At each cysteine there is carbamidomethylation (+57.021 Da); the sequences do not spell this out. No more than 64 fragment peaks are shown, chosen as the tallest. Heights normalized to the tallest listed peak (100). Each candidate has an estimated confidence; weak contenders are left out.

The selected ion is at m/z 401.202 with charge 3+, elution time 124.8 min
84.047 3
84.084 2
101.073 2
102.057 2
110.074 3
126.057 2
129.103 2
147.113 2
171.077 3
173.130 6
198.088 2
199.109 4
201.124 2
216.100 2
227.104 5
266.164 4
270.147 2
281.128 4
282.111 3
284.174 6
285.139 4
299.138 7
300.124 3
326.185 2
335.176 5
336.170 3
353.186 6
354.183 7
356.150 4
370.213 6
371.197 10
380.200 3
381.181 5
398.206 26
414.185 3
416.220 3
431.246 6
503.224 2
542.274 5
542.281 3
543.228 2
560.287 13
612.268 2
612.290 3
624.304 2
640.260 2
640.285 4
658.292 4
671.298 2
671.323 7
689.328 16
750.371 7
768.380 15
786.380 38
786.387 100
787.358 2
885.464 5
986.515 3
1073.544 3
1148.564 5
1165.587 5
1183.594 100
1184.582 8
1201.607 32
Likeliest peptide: QSTVPEEFHK (secure)
Chemical formula: C53H80N14O18
Monoisotopic mass: 1200.5775 Da
Backbone bonds with an ion: 9 of 9
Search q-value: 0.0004
Order not fixed by the main ion series: none
Ion assignments:
m/z 786.380: y6
m/z 1201.607: precursor
m/z 398.206: b4-H2O
m/z 689.328: y5
m/z 768.380: y6-H2O
m/z 560.287: y4
m/z 671.323: y5-H2O
m/z 299.138: b3-H2O
m/z 431.246: y3
m/z 284.174: y2
m/z 885.464: y7
m/z 542.274: y4-H2O
m/z 640.285: internal-PEEFH
m/z 266.164: y2-H2O
m/z 356.150: internal-PEE
m/z 84.047: E-H2O immonium
m/z 110.074: H immonium
m/z 1073.544: y9
m/z 300.124: b3-NH3
m/z 986.515: y8
m/z 416.220: b4
m/z 336.170: y5-H2O^2+
m/z 414.185: internal-EFH
m/z 543.228: internal-EEFH
m/z 147.113: y1
m/z 216.100: b2
m/z 624.304: b6-H2O
m/z 102.057: E immonium
m/z 101.073: a1
m/z 198.088: b2-H2O
m/z 129.103: y1-H2O
m/z 84.084: K-NH3 immonium
m/z 503.224: internal-PEEF

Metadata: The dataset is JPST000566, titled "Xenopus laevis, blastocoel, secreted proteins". The sample was taken from Xenopus laevis. Cleaved with trypsin.